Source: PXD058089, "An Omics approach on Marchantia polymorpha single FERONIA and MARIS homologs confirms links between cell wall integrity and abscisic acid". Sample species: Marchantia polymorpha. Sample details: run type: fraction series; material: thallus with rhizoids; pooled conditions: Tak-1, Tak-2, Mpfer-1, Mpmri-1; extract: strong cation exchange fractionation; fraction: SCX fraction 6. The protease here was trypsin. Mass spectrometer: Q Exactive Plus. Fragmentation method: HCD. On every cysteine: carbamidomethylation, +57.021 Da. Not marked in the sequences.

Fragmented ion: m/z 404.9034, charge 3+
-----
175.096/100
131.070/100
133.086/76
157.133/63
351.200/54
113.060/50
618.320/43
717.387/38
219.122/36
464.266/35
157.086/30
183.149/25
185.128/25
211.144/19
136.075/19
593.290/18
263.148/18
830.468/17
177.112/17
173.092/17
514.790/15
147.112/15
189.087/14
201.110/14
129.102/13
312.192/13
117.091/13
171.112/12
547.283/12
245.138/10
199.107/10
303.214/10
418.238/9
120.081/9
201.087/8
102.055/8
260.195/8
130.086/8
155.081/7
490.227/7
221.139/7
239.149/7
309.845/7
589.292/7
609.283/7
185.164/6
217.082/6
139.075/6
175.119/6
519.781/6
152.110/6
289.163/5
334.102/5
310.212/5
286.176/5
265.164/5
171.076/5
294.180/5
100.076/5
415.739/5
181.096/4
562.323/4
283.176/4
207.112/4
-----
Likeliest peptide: ALTPLVAEDRK (secure)
PTMs: none
Elemental formula: C53H93N15O17
Calculated mass: 1211.6874 Da
Error: +0.8 ppm
Taxon: Marchantia polymorpha
Order taken from the database: A1-L2
Ion assignments:
-----
175.096/100 <?>
131.070/100 <?>
133.086/76 <?>
157.133/63 <a2>
351.200/54 <?>
113.060/50 <?>
618.320/43 <y5>
717.387/38 <y6>
219.122/36 <?>
464.266/35 <y8++>
157.086/30 <?>
183.149/25 <?>
185.128/25 <b2>
211.144/19 <?>
136.075/19 <?>
593.290/18 <?>
263.148/18 <?>
830.468/17 <y7>
177.112/17 <?>
173.092/17 <?>
514.790/15 <y9++>
147.112/15 <y1>
189.087/14 <?>
201.110/14 <y3-NH3++>
129.102/13 <y1-H2O>
312.192/13 <internal LTP>
117.091/13 <?>
171.112/12 <?>
547.283/12 <y4>
245.138/10 <?>
199.107/10 <?>
303.214/10 <y2>
418.238/9 <y3>
120.081/9 <?>
201.087/8 <?>
102.055/8 <Imm-E>
260.195/8 <?>
130.086/8 <y1-NH3>
155.081/7 <?>
490.227/7 <?>
221.139/7 <?>
239.149/7 <?>
309.845/7 <y8+++>
589.292/7 <?>
609.283/7 <?>
185.164/6 <?>
217.082/6 <?>
139.075/6 <?>
175.119/6 <?>
519.781/6 <?>
152.110/6 <y2++>
289.163/5 <?>
334.102/5 <?>
310.212/5 <internal PLV>
286.176/5 <b3>
265.164/5 <?>
171.076/5 <?>
294.180/5 <internal LTP-H2O>
100.076/5 <?>
415.739/5 <y7++>
181.096/4 <?>
562.323/4 <y10-H2O++>
283.176/4 <?>
207.112/4 <?>
-----